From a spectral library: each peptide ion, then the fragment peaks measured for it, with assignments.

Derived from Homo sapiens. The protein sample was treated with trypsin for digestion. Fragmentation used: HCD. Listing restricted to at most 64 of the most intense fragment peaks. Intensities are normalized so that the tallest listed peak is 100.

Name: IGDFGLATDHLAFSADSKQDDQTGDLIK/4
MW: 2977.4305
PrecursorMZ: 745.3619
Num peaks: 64
102.055 16
110.071 32 immonium H
120.081 98 immonium F
129.102 69 y1-H2O
130.086 20 y1-NH3
133.127 16
136.075 18
143.118 36 a2
147.113 38 y1
171.112 58 b2
235.108 26 internal FS
260.196 20 y2
286.139 100 b3
320.124 30 internal GDF
373.280 17 y3
377.145 19 internal GDFG
405.212 30
452.259 28
462.233 18 a5
490.229 23 b5
538.256 15
539.290 26
646.377 20 y6
674.339 44
735.892 28
736.396 32
739.403 18
747.411 57
774.439 23 y7
792.721 21 y22+++
793.049 38 y22+++ 13C
810.884 16 y15++
811.385 18 y15++ 13C
830.402 14 y23+++
849.413 39 y24+++
852.095 20
881.380 25
884.429 19 y16++
884.919 21
889.465 17 y8
892.767 16
898.441 23 y25+++
898.769 52 y25+++ 13C
911.457 36
917.483 47
919.940 27 y17++
921.464 82
936.781 16 y26+++
937.115 34 y26+++ 13C
938.499 24
939.479 20
950.118 16
955.795 61 y27+++
958.467 38
1004.486 35 y9
1045.008 15 y19++
1106.535 14
1115.522 16 y10-NH3
1116.510 14
1132.543 33 y10
1153.047 14 y21++
1153.552 31 y21++ 13C
1188.567 26 y22++
1245.600 17
How sure: 0.99